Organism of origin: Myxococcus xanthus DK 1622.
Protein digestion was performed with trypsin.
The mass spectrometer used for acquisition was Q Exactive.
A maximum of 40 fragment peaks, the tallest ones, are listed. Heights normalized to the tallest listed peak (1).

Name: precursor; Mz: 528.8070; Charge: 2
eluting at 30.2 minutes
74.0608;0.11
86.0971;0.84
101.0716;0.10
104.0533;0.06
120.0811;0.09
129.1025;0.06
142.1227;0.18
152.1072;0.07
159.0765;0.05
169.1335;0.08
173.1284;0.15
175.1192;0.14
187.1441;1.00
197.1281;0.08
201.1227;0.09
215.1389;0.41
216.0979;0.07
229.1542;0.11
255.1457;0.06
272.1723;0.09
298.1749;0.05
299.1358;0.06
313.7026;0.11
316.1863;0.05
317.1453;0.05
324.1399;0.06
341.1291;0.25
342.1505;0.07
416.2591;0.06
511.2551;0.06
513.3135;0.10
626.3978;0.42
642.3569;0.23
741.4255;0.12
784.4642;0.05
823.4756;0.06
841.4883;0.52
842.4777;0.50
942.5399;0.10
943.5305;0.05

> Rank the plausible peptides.
TLTVELQPR
How sure: 0.99

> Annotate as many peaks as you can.
175.1192 y1, 272.1723 y2, 513.3135 y4, 642.3569 y5, 741.4255 y6, 842.4777 y7, 215.1389 b2, 316.1863 b3, 255.1457 y2-NH3, 197.1281 b2-H2O, 298.1749 b3-H2O, 74.0608 a1, 187.1441 a2, 173.1284 internal TV-CO, 201.1227 internal TV, 86.0971 imm(L/I), 101.0716 imm(Q)

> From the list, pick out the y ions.
y1, y2, y4, y5, y6 and y7.